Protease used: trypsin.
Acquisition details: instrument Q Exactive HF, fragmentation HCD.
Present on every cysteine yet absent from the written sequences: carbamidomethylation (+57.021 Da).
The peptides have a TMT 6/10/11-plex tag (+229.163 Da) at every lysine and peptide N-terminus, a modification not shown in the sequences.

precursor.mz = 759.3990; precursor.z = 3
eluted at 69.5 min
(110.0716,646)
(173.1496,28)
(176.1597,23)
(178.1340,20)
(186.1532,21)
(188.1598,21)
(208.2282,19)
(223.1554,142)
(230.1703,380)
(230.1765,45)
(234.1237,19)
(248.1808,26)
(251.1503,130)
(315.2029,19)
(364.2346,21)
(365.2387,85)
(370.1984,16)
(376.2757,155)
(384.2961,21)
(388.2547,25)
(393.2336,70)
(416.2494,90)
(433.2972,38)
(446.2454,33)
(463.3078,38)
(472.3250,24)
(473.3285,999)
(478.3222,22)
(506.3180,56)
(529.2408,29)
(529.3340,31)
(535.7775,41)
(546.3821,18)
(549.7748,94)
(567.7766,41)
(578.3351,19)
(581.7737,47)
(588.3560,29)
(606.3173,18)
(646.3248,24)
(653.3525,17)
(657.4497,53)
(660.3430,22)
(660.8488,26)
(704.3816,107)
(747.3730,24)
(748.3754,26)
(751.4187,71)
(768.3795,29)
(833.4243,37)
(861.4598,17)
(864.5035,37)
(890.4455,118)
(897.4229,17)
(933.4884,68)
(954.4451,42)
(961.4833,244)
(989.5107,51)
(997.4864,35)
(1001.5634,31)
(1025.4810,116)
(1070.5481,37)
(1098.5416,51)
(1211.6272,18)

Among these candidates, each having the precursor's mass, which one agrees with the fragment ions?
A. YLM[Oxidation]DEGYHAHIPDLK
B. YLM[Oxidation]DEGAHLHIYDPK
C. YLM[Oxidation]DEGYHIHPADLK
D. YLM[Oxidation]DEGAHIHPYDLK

YLM[Oxidation]DEGAHLHIYDPK, option B.

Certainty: 99%
Fragment assignments: 473.3285 y2; 110.0716 immonium H; 230.1703 tag ion; 961.4833 b7-CH4SO; 376.2757 y1; 223.1554 internal HL-CO; 251.1503 internal HL; 890.4455 b6-CH4SO; 1025.4810 b7; 704.3816 b4-CH4SO; 365.2387 a1; 751.4187 y4; 393.2336 b1; 506.3180 b2; 1098.5416 b8-CH4SO; 581.7737 b8 2+; 954.4451 b6; 833.4243 b5-CH4SO; 864.5035 y5; 997.4864 a7; 1001.5634 y6; 529.2408 internal HIYD; 768.3795 b4; 588.3560 y3; 478.3222 a2; 364.2346 internal LHI; 1211.6272 b9-CH4SO; 653.3525 b3; 897.4229 b5